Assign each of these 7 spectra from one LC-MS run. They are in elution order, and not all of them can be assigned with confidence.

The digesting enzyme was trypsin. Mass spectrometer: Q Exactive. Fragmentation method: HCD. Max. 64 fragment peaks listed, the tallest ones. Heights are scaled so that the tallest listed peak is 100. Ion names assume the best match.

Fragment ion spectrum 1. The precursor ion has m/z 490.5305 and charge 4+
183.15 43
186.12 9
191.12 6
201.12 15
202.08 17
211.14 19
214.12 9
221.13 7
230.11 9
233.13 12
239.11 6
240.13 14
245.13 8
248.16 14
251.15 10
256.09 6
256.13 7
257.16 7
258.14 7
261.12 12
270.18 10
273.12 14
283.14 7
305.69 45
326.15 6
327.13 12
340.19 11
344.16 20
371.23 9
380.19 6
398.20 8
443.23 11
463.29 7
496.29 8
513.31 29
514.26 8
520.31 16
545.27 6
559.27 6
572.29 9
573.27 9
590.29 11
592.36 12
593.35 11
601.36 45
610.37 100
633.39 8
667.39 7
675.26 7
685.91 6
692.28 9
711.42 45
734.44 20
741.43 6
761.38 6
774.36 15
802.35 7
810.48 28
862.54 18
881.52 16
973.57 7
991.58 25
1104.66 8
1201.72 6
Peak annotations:
m/z 186.12: a2
m/z 214.12: b2
m/z 230.11: internal SAA
m/z 248.16: y2
m/z 273.12: internal NSA
m/z 283.14: b3-H2O
m/z 340.19: internal PIE
m/z 344.16: internal NSAA
m/z 371.23: internal IEK
m/z 443.23: b5
m/z 496.29: y8++
m/z 520.31: y4
m/z 572.29: b6-H2O
m/z 573.27: b6-NH3
m/z 590.29: b6
m/z 592.36: y10-H2O++
m/z 601.36: y10++
m/z 633.39: y5
m/z 734.44: y6
m/z 862.54: y7
m/z 973.57: y8-H2O
m/z 991.58: y8
m/z 1104.66: y9
m/z 1201.72: y10
Peptide call: VNSAAFPAPIEKTISK[Carbamidomethyl]TK [70%]
Measured neutral mass: 1958.093 Da

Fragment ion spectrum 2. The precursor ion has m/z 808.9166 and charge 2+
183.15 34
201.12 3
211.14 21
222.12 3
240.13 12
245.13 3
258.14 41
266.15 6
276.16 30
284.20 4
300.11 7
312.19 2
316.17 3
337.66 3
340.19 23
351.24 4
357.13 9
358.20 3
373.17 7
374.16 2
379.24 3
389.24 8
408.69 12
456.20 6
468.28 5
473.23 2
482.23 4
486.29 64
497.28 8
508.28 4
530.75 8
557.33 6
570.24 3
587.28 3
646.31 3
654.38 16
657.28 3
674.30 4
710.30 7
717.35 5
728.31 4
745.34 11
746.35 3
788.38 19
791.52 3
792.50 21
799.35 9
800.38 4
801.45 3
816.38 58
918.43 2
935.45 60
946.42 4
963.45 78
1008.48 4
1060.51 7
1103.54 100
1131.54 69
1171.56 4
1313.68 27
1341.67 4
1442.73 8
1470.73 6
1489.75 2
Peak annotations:
m/z 183.15: internal PI-CO
m/z 211.14: internal PI
m/z 245.13: internal FP
m/z 258.14: y2-H2O
m/z 266.15: internal PAP
m/z 276.16: y2
m/z 316.17: internal AFP
m/z 340.19: internal PIE
m/z 357.13: b2-NH3
m/z 374.16: b2
m/z 379.24: internal PAPI
m/z 389.24: y3
m/z 408.69: b7++
m/z 456.20: b3-NH3
m/z 468.28: y4-H2O
m/z 473.23: b3
m/z 482.23: b8++
m/z 486.29: y4
m/z 508.28: internal PAPIE
m/z 530.75: b9++
m/z 557.33: y5
m/z 570.24: b4-NH3
m/z 587.28: b4
m/z 646.31: a5
m/z 654.38: y6
m/z 657.28: b5-NH3
m/z 674.30: b5
m/z 717.35: a6
m/z 728.31: b6-NH3
m/z 745.34: b6
m/z 788.38: a7
m/z 799.35: b7-NH3
m/z 801.45: y7
m/z 816.38: b7
m/z 935.45: a8
m/z 946.42: b8-NH3
m/z 963.45: b8
m/z 1060.51: b9
m/z 1103.54: a10
m/z 1131.54: b10
m/z 1313.68: a12
m/z 1341.67: b12
m/z 1470.73: b13
Peptide call: [Carbamidomethyl]-C[Carbamidomethyl]RVNSAAFPAPIEK [55%]
Measured neutral mass: 1615.819 Da

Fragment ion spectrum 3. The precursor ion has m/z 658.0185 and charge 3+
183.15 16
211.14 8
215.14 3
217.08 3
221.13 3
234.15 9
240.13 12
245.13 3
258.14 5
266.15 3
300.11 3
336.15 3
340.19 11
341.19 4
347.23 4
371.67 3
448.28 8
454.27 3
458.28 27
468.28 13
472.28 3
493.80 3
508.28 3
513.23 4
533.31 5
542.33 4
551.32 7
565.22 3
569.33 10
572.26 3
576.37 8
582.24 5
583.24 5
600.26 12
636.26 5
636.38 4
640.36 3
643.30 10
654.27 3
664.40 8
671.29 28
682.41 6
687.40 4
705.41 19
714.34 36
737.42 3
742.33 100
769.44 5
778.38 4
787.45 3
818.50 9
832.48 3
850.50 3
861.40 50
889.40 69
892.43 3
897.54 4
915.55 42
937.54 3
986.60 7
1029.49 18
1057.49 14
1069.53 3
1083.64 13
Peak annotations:
m/z 183.15: internal PI-CO
m/z 211.14: internal PI
m/z 215.14: internal TI
m/z 234.15: y2
m/z 240.13: internal EK-H2O
m/z 245.13: internal FP
m/z 258.14: internal EK
m/z 266.15: internal PAP
m/z 300.11: b2
m/z 336.15: b6++
m/z 340.19: internal PIE
m/z 347.23: y3
m/z 371.67: b7++
m/z 448.28: y4
m/z 458.28: y8++
m/z 468.28: internal PIEK
m/z 472.28: internal IEKT
m/z 493.80: y9++
m/z 513.23: b4
m/z 542.33: y10++
m/z 569.33: internal PIEKT
m/z 572.26: a5
m/z 576.37: y5
m/z 582.24: b5-H2O
m/z 600.26: b5
m/z 636.38: internal PAPIEK
m/z 643.30: a6
m/z 654.27: b6-NH3
m/z 671.29: b6
m/z 682.41: internal PIEKTI
m/z 687.40: y6-H2O
m/z 705.41: y6
m/z 714.34: a7
m/z 742.33: b7
m/z 818.50: y7
m/z 861.40: a8
m/z 889.40: b8
m/z 897.54: y8-H2O
m/z 915.55: y8
m/z 1029.49: a10
m/z 1057.49: b10
m/z 1083.64: y10
Peptide call: C[Pyro-carbamidomethyl]RVNSAAFPAPIEKTISK [75%]
Measured neutral mass: 1971.034 Da

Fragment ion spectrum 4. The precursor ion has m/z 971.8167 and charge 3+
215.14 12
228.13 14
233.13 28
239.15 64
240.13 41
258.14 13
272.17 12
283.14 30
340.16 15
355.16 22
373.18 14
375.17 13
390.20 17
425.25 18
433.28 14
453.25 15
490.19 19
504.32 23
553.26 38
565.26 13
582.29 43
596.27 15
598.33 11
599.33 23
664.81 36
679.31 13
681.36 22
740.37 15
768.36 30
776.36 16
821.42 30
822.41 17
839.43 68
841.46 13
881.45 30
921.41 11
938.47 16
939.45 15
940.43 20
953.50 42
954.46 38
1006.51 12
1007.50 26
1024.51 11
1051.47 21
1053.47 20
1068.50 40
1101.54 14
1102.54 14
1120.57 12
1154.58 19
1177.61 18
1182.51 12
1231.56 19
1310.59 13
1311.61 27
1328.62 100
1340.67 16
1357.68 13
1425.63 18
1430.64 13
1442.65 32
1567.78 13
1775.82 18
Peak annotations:
m/z 228.13: internal IN
m/z 239.15: b2-H2O
m/z 240.13: b2-NH3
m/z 258.14: y2-H2O
m/z 283.14: internal PGQ
m/z 340.16: internal PGQG
m/z 375.17: internal NPY
m/z 390.20: y3
m/z 453.25: internal PGQGL
m/z 490.19: internal PYND
m/z 553.26: y4
m/z 582.29: internal PGQGLE
m/z 664.81: y11++
m/z 681.36: y5
m/z 821.42: b8-NH3
m/z 839.43: y7
m/z 954.46: y8
m/z 1006.51: b9-H2O
m/z 1007.50: b9-NH3
m/z 1051.47: y9-NH3
m/z 1068.50: y9
m/z 1120.57: b10-NH3
m/z 1177.61: b11-NH3
m/z 1231.56: y10
m/z 1310.59: y11-H2O
m/z 1311.61: y11-H2O isotope
m/z 1328.62: y11
m/z 1340.67: b12-NH3
m/z 1357.68: b12
m/z 1425.63: y12-NH3
m/z 1442.65: y12
m/z 1567.78: b14-NH3
m/z 1775.82: y15
Peptide call: QKPGQGLEWIGYINPYNDGTKYNEK isolated at M+1 [99%]
Mods: none; Measured neutral mass: 2912.428 Da (M+1 peak)

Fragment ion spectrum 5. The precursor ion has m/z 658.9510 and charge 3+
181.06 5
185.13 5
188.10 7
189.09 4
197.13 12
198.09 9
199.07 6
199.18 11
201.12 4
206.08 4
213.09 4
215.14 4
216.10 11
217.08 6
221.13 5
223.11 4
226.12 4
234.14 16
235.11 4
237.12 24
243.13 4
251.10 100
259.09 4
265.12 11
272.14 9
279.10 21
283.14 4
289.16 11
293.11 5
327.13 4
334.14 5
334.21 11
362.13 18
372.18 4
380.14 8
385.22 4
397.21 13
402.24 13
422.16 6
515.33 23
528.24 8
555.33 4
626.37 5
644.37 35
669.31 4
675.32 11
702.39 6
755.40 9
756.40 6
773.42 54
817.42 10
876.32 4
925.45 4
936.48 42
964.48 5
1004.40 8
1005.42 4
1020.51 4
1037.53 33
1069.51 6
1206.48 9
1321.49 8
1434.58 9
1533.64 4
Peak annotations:
m/z 188.10: a2
m/z 198.09: b2-H2O
m/z 199.07: b2-NH3
m/z 216.10: b2
m/z 234.14: y2
m/z 327.13: b3-H2O
m/z 397.21: y3
m/z 528.24: y4
m/z 675.32: y5
m/z 1206.48: y10
m/z 1321.49: y11
m/z 1434.58: y12
m/z 1533.64: y13
Peptide call: NTEPVLDSDGSYFMYSK, carrying a sodium ion in place of a proton (+21.982 Da) at an undetermined site [90%]
Measured neutral mass: 1973.831 Da

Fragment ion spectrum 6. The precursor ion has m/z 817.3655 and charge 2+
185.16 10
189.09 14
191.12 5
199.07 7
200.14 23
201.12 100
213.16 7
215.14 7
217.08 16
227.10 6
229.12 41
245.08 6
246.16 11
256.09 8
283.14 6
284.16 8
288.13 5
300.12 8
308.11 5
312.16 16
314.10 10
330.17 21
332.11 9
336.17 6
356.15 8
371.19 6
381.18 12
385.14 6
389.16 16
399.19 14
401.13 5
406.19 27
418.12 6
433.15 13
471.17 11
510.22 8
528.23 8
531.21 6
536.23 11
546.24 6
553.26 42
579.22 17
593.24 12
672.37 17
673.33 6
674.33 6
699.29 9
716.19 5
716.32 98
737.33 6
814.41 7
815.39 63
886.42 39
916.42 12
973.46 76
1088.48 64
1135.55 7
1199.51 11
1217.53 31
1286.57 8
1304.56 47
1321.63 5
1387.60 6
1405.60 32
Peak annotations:
m/z 189.09: internal TS
m/z 199.07: internal SE-H2O
m/z 201.12: a2
m/z 215.14: internal LT
m/z 217.08: internal SE
m/z 229.12: b2
m/z 245.08: internal ED
m/z 246.16: y2
m/z 308.11: internal FC[Carbamidomethyl]
m/z 312.16: b3-H2O
m/z 314.10: internal SED-H2O
m/z 330.17: b3
m/z 332.11: internal SED
m/z 389.16: y3-NH3
m/z 399.19: b4-H2O
m/z 406.19: y3
m/z 433.15: internal TSED
m/z 471.17: internal YFC[Carbamidomethyl]
m/z 528.23: b5-H2O
m/z 536.23: y4-NH3
m/z 546.24: b5
m/z 553.26: y4
m/z 699.29: y5-NH3
m/z 716.32: y5
m/z 815.39: y6
m/z 886.42: y7
m/z 973.46: y8
m/z 1088.48: y9
m/z 1199.51: y10-H2O
m/z 1217.53: y10
m/z 1304.56: y11
m/z 1387.60: y12-H2O
m/z 1405.60: y12
Peptide call: S[Formyl]LTSEDSAVYFC[Carbamidomethyl]AR [65%]; [Formyl]-SLTSEDSAVYFC[Carbamidomethyl]AR [20%]
Measured neutral mass: 1632.716 Da

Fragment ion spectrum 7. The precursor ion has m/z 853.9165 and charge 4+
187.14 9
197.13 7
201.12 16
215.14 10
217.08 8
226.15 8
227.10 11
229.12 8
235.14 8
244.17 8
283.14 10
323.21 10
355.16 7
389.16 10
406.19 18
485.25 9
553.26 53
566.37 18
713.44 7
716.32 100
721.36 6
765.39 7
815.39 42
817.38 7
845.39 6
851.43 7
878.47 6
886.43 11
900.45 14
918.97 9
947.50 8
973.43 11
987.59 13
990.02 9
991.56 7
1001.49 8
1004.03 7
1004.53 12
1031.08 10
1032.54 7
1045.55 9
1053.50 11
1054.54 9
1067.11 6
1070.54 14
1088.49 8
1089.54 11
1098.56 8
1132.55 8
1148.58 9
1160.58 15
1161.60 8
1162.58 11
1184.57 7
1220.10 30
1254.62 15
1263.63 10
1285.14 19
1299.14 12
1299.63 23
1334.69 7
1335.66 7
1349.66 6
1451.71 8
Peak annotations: nothing assigned
Peptide call: no reliable match
Measured neutral mass: 3411.637 Da